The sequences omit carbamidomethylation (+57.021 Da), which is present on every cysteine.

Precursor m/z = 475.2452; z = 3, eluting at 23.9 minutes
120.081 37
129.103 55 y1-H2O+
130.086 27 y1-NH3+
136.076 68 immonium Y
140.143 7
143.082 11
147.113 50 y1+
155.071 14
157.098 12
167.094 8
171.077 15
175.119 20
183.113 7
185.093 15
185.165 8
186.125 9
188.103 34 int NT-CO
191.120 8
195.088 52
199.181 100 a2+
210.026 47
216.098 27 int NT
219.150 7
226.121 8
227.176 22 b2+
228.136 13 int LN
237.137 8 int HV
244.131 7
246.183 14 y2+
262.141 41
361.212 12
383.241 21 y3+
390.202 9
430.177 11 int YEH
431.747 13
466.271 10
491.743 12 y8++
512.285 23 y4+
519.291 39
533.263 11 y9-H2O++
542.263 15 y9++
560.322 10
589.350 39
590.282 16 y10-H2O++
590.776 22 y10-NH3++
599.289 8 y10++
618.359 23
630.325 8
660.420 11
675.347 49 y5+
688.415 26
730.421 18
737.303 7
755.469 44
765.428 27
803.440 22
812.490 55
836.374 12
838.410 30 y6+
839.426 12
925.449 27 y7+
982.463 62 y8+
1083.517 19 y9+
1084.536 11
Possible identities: {"LLNTGSYYEHVK": "almost certain, 99%"}
Mods: none; Formula: C65H98N16O20; Bonds covered: 10 of 11; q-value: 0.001; Protein match: Cyclic GMP-AMP synthase (CGAS, Q8N884); Taxon: Homo sapiens; Neutral mass: 1422.714 Da; Termini: one end was not made by the enzyme

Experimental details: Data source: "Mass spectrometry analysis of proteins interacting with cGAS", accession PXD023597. The sample material stems from Homo sapiens. The sample: strain: HEK293A; material: cell lysate immunoprecipitate; extract: S-protein agarose pull-down, SDS-PAGE gel slices, trypsin digest. Proteolysis was carried out with trypsin. Instrument: LTQ Orbitrap Elite; fragmentation: HCD.